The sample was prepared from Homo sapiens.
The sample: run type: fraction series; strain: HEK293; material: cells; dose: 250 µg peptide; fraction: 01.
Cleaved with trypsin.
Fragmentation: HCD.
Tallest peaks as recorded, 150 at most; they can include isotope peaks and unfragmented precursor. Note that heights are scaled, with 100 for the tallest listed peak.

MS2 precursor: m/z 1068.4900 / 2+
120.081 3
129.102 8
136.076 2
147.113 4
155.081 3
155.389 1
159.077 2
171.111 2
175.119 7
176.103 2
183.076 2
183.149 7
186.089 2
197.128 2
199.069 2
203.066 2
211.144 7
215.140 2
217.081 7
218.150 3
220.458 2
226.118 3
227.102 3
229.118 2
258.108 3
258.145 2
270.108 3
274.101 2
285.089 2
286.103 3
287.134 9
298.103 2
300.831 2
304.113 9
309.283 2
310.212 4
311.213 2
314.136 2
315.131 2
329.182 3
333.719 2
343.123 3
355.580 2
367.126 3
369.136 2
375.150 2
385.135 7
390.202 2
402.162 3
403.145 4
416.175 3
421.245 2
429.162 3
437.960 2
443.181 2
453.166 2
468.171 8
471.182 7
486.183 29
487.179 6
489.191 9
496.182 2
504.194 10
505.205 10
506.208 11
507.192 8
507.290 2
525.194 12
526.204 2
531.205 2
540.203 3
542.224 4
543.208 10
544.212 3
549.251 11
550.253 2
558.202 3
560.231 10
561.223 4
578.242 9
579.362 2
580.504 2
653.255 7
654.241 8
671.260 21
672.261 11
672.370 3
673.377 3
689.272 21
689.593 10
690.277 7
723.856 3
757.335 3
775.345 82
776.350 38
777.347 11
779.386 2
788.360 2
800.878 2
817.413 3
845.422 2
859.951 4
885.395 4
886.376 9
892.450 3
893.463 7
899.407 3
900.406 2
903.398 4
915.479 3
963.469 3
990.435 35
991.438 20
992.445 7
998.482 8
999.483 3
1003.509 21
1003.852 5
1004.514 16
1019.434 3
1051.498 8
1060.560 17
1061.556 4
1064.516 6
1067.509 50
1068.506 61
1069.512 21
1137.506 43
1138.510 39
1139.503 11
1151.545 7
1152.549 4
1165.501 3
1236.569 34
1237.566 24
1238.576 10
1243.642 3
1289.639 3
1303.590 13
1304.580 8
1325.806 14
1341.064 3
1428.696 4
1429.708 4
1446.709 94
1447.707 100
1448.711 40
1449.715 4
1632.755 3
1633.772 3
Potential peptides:
#1 EASDTGQPIVFSQPESDEAK picked at isotope +1, 90%
Modifications: none | Chemical formula: C90H139N23O37 | Matched intensity: 64% | Bond coverage: 11 of 19
What each peak is: 147.113 is y1 | 218.150 is y2 | 549.251 is y5 | 775.345 is y7 | 903.398 is y8 | 990.435 is y9 | 1137.506 is y10 | 1236.569 is y11 | 1446.709 is y13 | 723.856 is y13++ | 403.145 is b4 | 504.194 is b5 | 689.272 is b7 | 899.407 is b9 | 998.482 is b10 | 129.102 is y1-H2O | 329.182 is y3-H2O | 757.335 is y7-H2O | 885.395 is y8-H2O | 886.376 is y8-NH3 | 1428.696 is y13-H2O | 183.076 is b2-H2O | 270.108 is b3-H2O | 385.135 is b4-H2O | 486.183 is b5-H2O | 543.208 is b6-H2O | 671.260 is b7-H2O | 375.150 is a4 | 159.077 is internal AS | 183.149 is internal PI-CO | 186.089 is internal GQ | 199.069 is internal DT-H2O | 203.066 is internal SD | 211.144 is internal PI | 217.081 is internal DT | 226.118 is internal QP | 227.102 is internal PE | 274.101 is internal ASD | 286.103 is internal SDT-H2O | 287.134 is internal TGQ | 304.113 is internal SDT | 310.212 is internal PIV | 314.136 is internal PES | 402.162 is internal DTGQ | 429.162 is internal PESD | 558.202 is internal PESDE | 672.370 is internal PIVFSQ | 120.081 is immonium F | 311.213 is internal PIV isotope | 544.212 is b6-H2O isotope | 550.253 is y5 isotope | 672.261 is b7-H2O isotope | 673.377 is internal PIVFSQ isotope | 690.277 is b7 isotope | 776.350 is y7 isotope | 777.347 is y7 2nd isotope | 900.406 is b9 isotope | 991.438 is y9 isotope | 992.445 is y9 2nd isotope | 999.483 is b10 isotope | 1138.510 is y10 isotope | 1139.503 is y10 2nd isotope | 1237.566 is y11 isotope | 1238.576 is y11 2nd isotope | 1429.708 is y13-H2O isotope | 1447.707 is y13 isotope | 1448.711 is y13 2nd isotope | 1449.715 is y13 3rd isotope